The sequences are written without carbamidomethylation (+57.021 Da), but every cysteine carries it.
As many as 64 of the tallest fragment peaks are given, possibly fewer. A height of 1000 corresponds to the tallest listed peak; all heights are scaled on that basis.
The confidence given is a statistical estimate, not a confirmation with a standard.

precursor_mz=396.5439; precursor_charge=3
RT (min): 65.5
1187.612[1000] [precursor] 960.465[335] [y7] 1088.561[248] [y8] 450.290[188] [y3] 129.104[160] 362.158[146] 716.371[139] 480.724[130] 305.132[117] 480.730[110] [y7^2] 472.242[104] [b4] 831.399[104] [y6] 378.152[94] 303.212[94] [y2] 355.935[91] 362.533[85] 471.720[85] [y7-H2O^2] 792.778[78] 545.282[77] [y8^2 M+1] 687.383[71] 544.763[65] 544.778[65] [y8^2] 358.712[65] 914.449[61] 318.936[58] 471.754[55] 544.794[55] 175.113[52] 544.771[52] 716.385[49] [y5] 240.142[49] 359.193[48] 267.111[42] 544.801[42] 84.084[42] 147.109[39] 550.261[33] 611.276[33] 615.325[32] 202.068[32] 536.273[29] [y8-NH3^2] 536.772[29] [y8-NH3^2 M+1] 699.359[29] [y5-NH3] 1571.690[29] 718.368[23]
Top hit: VKEDEHFKR
Est. probability: 0.99
Also possible: -
Modifications: none
Molecular formula: C52H82N16O16
Calculated monoisotopic mass: 1186.6095 Da
Cleavages seen: 6 of 8
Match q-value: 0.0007

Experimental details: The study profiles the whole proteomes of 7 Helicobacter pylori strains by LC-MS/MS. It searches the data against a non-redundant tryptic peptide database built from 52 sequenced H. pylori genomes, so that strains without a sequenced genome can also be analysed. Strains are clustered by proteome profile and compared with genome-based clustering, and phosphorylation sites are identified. Sample details: organism: Helicobacter pylori. Digestion: trypsin.